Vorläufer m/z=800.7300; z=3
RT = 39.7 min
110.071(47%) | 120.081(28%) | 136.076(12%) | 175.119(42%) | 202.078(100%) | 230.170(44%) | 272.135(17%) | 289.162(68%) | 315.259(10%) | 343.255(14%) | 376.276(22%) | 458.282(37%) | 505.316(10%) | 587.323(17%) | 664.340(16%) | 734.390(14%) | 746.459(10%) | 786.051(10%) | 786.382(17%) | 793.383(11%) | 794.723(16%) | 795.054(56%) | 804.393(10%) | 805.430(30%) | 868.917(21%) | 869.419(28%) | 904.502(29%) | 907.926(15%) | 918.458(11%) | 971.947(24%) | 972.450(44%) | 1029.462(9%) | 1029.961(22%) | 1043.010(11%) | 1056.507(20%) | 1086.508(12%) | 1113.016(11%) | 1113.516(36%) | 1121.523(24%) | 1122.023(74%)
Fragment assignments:
175.119	y1
289.162	y2
664.340	y5
793.383	y6
971.947	y16(2+)
1029.462	y17(2+)
343.255	b1
458.282	b2
587.323	b3
734.390	b4
805.430	b5
904.502	b6
804.393	b12(2+)
868.917	b13(2+)
918.458	b14(2+)
1056.507	b16(2+)
272.135	y2-NH3
315.259	a1
794.723	precursor-H2O(3+)
795.054	precursor-NH3(3+)
110.071	H immonium
120.081	F immonium
230.170	whole tag
869.419	b13(2+) 13C
972.450	y16(2+) 13C
1029.961	y17(2+) 13C
Peptide matches:
* (tmt)-LDEFAVHNSTLEEVFENR with a sodium ion in place of a proton (+21.982 Da) (unlocalised) (good, 90%)

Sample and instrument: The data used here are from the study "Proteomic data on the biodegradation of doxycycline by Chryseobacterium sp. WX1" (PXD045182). The analysed material came from Chryseobacterium sp. P567. The proteins were cleaved with trypsin. Spectra were recorded on Orbitrap Exploris 480 using HCD fragmentation.